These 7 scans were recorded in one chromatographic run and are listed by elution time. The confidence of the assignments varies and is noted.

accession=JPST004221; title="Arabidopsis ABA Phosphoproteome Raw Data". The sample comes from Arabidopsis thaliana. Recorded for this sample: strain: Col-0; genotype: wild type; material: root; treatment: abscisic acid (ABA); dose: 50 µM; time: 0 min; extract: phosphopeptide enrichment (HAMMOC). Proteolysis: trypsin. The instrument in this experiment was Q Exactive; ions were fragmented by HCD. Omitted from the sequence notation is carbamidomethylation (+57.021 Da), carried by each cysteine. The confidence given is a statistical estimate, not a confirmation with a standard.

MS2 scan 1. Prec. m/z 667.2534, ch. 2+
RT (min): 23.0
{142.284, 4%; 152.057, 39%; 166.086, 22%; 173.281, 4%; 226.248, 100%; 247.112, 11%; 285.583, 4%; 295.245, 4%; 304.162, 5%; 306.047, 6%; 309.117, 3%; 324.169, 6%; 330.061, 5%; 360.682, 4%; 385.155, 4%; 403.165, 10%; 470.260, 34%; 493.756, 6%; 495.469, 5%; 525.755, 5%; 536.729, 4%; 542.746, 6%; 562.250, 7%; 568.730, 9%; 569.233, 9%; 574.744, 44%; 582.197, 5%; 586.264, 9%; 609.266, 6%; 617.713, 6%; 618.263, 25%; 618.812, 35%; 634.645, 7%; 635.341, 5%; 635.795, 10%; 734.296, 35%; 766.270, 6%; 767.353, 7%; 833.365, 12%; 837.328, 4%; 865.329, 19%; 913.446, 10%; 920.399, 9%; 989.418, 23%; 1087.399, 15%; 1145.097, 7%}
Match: VM[+15.9949]S[+79.9663]SVGDEEER
Confidence: secure
Lower-ranked matches: none
Mods: oxidation on M2 and phosphorylation on S3; Bond coverage: 6 of 10; Stretches of unproven order: V1-M2, G6-D7, E10-R11
Interpreted peaks: 304.162 (y2), 562.250 (y4), 734.296 (y6), 833.365 (y7), 920.399 (y8), 1087.399 (y9), 247.112 (b2), 989.418 (y9-H3PO4), 568.730 (y10-H3PO4++), 403.165 (b4-H3PO4), 582.197 (b5-H2O), 618.263 (precursor-H3PO4++), 569.233 (y10-H3PO4++ isotope)

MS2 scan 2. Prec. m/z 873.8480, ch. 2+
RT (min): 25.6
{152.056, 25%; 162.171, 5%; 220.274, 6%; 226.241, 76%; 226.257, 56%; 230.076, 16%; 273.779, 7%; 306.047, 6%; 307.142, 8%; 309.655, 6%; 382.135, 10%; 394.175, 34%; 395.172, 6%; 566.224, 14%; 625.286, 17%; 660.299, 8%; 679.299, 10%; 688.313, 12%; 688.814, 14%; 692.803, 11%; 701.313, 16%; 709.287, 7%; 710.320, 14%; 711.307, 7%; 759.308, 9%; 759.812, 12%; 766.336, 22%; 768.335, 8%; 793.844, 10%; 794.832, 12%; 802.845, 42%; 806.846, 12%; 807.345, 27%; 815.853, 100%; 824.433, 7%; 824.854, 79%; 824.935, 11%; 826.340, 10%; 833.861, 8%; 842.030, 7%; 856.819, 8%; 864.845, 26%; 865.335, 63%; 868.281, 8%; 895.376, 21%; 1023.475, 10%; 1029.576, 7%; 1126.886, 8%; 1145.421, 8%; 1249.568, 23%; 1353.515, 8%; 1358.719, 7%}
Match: NDTS[+79.9663]PEKESLGDSCK
Confidence: probable
Lower-ranked matches: NDT[+79.9663]SPEKESLGDSCK, outside chance
Mods: phosphorylation on S4; Bond coverage: 9 of 14; Stretches of unproven order: N1-D2, T3-S4, P5-E6, G11-D12, C14-K15
Interpreted peaks under the best match: 307.142 (y2), 394.175 (y3), 566.224 (y5), 679.299 (y6), 766.336 (y7), 895.376 (y8), 1023.475 (y9), 1249.568 (y11), 625.286 (y11++), 759.308 (y13++), 230.076 (b2), 1353.515 (b12), 710.320 (y13-H3PO4++), 824.854 (precursor-H3PO4++), 864.845 (precursor-H2O++), 865.335 (precursor-NH3++), 759.812 (y13++ isotope)

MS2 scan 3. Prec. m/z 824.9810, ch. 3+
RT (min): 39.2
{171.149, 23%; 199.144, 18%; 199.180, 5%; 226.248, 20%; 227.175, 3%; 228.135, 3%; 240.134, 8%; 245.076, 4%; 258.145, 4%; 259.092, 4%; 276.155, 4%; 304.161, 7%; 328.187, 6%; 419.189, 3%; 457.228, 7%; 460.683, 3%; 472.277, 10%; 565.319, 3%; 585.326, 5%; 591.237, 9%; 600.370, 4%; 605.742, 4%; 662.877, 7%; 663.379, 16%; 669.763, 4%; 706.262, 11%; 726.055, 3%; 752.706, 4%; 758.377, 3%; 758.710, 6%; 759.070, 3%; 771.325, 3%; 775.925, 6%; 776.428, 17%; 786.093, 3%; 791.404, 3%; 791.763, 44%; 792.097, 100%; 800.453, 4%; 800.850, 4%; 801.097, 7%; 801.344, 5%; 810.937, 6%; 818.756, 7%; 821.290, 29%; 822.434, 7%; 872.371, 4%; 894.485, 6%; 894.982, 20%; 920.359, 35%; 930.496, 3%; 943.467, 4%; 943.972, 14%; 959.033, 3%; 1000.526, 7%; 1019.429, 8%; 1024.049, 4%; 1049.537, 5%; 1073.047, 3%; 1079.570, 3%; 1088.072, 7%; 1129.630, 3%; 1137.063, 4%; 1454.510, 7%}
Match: LNGGGGEGETS[+79.9663]GNDEVVDDGDDER
Confidence: favoured
Lower-ranked matches: LNGGGGEGET[+79.9663]SGNDEVVDDGDDER, outside chance
Interpreted peaks under the best match: 304.161 (y2), 419.189 (y3), 591.237 (y5), 706.262 (y6), 821.290 (y7), 920.359 (y8), 460.683 (y8++), 1019.429 (y9), 228.135 (b2), 771.325 (b9), 872.371 (b10), 1454.510 (b15), 328.187 (internal EVV)

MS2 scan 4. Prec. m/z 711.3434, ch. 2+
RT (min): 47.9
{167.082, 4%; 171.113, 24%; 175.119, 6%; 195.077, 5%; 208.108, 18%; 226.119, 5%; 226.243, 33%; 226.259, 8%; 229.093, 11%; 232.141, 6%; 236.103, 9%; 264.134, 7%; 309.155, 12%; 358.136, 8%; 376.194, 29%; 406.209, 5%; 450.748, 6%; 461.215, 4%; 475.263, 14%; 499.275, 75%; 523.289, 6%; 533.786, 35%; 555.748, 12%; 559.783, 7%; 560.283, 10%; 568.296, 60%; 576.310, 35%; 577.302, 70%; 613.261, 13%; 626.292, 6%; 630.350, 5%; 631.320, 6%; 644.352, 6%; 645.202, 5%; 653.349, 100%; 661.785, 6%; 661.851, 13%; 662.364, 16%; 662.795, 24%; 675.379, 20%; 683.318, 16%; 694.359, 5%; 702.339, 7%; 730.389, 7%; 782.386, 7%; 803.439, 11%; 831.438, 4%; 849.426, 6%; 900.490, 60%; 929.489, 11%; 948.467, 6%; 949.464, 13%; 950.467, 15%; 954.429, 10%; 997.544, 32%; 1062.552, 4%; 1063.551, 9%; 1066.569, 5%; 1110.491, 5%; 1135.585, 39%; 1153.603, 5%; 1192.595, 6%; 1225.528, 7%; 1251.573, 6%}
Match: AVSS[+79.9663]PPQVTVGSGR
Confidence: secure
Lower-ranked matches: none
Mods: phosphorylation on S4; Bond coverage: 10 of 13; Stretches of unproven order: A1-V2, S3-S4, G11-S12
Interpreted peaks: 175.119 (y1), 232.141 (y2), 376.194 (y4), 475.263 (y5), 576.310 (y6), 675.379 (y7), 803.439 (y8), 900.490 (y9), 450.748 (y9++), 997.544 (y10), 499.275 (y10++), 1251.573 (y12), 626.292 (y12++), 171.113 (b2), 1066.569 (y11-H3PO4), 533.786 (y11-H3PO4++), 1153.603 (y12-H3PO4), 577.302 (y12-H3PO4++), 702.339 (precursor-H2O++), 226.119 (internal PQ), 523.289 (internal PPQVT)

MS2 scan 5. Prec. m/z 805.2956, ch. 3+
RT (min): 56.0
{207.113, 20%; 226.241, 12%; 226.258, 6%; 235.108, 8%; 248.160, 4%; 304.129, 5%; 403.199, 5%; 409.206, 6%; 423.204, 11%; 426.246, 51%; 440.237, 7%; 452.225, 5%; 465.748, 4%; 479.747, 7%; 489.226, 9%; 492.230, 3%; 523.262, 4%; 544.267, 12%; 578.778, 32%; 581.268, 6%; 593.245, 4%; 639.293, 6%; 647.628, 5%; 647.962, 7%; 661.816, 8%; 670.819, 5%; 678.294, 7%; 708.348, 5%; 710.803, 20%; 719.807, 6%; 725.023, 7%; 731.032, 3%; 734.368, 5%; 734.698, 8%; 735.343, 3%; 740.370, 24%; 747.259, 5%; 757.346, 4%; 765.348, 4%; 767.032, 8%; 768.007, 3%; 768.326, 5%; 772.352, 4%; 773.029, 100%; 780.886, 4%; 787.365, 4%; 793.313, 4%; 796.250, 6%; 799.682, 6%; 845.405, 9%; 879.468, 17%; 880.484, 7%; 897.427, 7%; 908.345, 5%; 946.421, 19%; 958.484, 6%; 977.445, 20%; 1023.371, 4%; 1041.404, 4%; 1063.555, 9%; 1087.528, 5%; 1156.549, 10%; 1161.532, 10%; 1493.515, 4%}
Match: SFSVSDTVGNS[+79.9663]DDDDDGEDETK
Confidence: probable
Lower-ranked matches: none
Mods: phosphorylation on S11; Bond coverage: 8 of 21; Stretches of unproven order: S1-F2, S3-V8, G9-D13, G17-E18, D19-E20, T21-K22
Interpreted peaks: 248.160 (y2), 492.230 (y4), 678.294 (y6), 793.313 (y7), 908.345 (y8), 1023.371 (y9), 796.250 (y14++), 235.108 (b2), 1493.515 (y14-H3PO4), 747.259 (y14-H3PO4++), 1041.404 (y20-H3PO4++), 304.129 (b3-H2O), 403.199 (b4-H2O), 207.113 (a2)

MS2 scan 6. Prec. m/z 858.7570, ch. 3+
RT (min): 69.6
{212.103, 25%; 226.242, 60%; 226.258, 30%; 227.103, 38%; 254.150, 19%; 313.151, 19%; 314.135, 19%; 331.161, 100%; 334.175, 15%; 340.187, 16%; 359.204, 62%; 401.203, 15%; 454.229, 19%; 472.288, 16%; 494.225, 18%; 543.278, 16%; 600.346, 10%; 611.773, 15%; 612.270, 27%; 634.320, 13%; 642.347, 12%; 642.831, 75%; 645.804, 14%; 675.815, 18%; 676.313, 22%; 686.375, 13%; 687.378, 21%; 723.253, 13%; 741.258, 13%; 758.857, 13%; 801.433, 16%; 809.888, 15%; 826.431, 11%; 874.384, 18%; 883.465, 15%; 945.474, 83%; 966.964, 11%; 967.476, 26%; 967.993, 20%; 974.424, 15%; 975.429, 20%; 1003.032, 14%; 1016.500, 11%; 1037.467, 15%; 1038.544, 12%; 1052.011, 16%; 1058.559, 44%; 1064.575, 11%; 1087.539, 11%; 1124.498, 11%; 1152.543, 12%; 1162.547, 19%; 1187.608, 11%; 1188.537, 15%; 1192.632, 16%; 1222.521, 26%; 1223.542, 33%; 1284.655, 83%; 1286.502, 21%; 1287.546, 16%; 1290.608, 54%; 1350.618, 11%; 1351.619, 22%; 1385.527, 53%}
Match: ASIEAAVS[+79.9663]PQKQPELSGNSQLPSR
Confidence: secure
Lower-ranked matches: none
Mods: phosphorylation on S8; Bond coverage: 13 of 23; Stretches of unproven order: A1-E4, P9-K11, S16-N18, P22-R24
Interpreted peaks: 359.204 (y3), 472.288 (y4), 600.346 (y5), 687.378 (y6), 945.474 (y9), 1058.559 (y10), 1187.608 (y11), 1284.655 (y12), 642.831 (y12++), 883.465 (y16++), 966.964 (y17++), 1016.500 (y18++), 1087.539 (y20++), 401.203 (b4), 543.278 (b6), 642.347 (b7), 1162.547 (b11), 1290.608 (b12), 645.804 (b12++), 758.857 (b14++), 634.320 (y12-NH3++), 826.431 (y15-NH3++), 1003.032 (y19-H3PO4++), 1038.544 (y20-H3PO4++), 254.150 (b3-H2O), 454.229 (b5-H2O), 1064.575 (b11-H3PO4), 1192.632 (b12-H3PO4), 227.103 (internal PE), 340.187 (internal PEL)

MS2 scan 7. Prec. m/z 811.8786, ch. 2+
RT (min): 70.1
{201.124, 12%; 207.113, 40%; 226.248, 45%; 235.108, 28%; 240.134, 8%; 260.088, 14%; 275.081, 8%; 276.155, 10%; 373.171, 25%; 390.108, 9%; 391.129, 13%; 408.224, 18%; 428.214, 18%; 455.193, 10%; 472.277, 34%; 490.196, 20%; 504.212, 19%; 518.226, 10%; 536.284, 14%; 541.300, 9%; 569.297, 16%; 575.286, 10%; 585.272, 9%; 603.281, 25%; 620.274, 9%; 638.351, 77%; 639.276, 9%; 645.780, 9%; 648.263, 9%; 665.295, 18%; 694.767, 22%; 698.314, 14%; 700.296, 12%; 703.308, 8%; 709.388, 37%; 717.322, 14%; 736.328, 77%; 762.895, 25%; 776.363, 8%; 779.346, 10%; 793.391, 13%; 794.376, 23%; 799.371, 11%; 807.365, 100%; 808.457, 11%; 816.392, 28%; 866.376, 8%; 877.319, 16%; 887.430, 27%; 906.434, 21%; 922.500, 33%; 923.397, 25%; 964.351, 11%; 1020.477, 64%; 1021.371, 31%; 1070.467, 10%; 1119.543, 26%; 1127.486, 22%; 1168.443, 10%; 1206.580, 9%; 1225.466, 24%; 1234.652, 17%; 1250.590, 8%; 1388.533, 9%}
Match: LSGDMVNVAPS[+79.9663]PVEK
Confidence: secure
Lower-ranked matches: none
Mods: phosphorylation on S11; Bond coverage: 10 of 14; Stretches of unproven order: L1-S2, G3-D4, P12-V13, E14-K15
Interpreted peaks: 276.155 (y2), 472.277 (y4), 639.276 (y5), 736.328 (y6), 807.365 (y7), 906.434 (y8), 1020.477 (y9), 1119.543 (y10), 1250.590 (y11), 201.124 (b2), 373.171 (b4), 504.212 (b5), 603.281 (b6), 717.322 (b7), 816.392 (b8), 887.430 (b9), 541.300 (y5-H3PO4), 638.351 (y6-H3PO4), 709.388 (y7-H3PO4), 808.457 (y8-H3PO4), 922.500 (y9-H3PO4), 703.308 (y13-NH3++), 240.134 (b3-H2O), 585.272 (b6-H2O), 700.296 (b7-NH3), 799.371 (b8-NH3), 575.286 (a6), 762.895 (precursor-H3PO4++), 260.088 (internal SGD), 391.129 (internal SGDM)